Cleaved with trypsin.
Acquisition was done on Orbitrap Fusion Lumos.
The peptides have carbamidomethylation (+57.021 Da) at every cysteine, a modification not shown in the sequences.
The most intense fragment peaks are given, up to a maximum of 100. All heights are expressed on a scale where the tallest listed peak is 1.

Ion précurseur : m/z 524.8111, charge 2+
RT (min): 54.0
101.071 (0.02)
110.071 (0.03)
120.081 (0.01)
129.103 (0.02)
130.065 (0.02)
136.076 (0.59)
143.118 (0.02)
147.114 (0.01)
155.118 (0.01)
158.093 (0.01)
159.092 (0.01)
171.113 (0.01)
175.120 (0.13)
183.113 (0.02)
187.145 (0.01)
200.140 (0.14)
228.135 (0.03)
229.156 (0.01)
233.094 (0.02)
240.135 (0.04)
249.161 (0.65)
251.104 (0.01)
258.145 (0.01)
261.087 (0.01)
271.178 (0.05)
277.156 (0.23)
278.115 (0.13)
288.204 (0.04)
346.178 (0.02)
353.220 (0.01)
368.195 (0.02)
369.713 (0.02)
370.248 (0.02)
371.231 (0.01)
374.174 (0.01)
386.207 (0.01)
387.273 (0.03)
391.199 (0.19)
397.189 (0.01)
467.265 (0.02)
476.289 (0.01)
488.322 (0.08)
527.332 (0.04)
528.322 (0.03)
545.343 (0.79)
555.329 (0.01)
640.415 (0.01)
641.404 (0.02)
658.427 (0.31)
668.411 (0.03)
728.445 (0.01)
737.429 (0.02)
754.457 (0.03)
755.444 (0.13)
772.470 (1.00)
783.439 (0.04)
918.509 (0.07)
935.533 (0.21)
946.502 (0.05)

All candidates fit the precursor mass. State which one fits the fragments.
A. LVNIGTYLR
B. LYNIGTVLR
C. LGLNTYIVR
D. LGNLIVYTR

Option B.

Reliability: 0.99
What each peak is: 175.120 [y1 +R], 288.204 [y2 +L], 387.273 [y3 +V], 488.322 [y4 +T], 545.343 [y5 +G], 658.427 [y6 +I], 772.470 [y7 +N], 935.533 [y8 +Y], 277.156 [b2 +LY], 391.199 [b3 +N], 158.093 [y1-NH3], 271.178 [y2-NH3], 370.248 [y3-NH3], 527.332 [y5-H2O], 528.322 [y5-NH3], 640.415 [y6-H2O], 641.404 [y6-NH3], 754.457 [y7-H2O], 755.444 [y7-NH3], 918.509 [y8-NH3], 374.174 [b3-NH3], 249.161 [a2], 143.118 [internal-IG-CO], 171.113 [internal-IG], 200.140 [internal-NI-CO], 228.135 [internal-NI], 240.135 [internal-GTV-H2O], 258.145 [internal-GTV], 278.115 [internal-YN], 371.231 [internal-IGTV], 386.207 [internal-NIGT], 136.076 [Y immonium]